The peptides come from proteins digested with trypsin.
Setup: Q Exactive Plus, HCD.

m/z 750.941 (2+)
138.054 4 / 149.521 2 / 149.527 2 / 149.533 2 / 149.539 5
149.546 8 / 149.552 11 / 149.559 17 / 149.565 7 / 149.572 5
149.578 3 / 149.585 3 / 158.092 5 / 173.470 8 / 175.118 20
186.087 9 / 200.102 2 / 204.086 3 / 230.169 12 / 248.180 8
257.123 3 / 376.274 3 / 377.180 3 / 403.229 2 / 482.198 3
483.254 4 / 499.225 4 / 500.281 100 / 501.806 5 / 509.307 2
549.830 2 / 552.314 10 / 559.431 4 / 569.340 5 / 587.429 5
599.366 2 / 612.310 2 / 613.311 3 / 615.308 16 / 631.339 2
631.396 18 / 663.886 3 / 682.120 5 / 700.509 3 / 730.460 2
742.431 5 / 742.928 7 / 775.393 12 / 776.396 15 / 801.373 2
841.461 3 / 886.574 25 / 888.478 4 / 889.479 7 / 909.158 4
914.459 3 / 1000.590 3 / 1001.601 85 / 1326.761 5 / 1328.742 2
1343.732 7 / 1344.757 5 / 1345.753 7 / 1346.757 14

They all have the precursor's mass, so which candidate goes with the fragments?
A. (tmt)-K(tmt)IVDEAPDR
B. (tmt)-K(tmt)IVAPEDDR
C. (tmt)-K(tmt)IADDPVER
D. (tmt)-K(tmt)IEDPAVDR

(tmt)-K(tmt)IADDPVER, candidate C. Tally of matched b and y ions: 7 for A, 7 for B, 14 for C and 7 for D.

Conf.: high
Annotated peaks: y4 at 500.281, b5 at 1001.601, b4 at 886.574, y1 at 175.118, y5 at 615.308, cleaved tag at 230.169, parent-NH3(2+) isotope at 742.928, b1 at 587.429, parent-NH3(2+) at 742.431, y1-NH3 at 158.092, b8 at 1326.761, y4-NH3 at 483.254, a1 at 559.431, y8 at 914.459, b8(2+) at 663.886, b2 at 700.509, y3 at 403.229, y7 at 801.373, b6(2+) at 549.830, b7(2+) at 599.366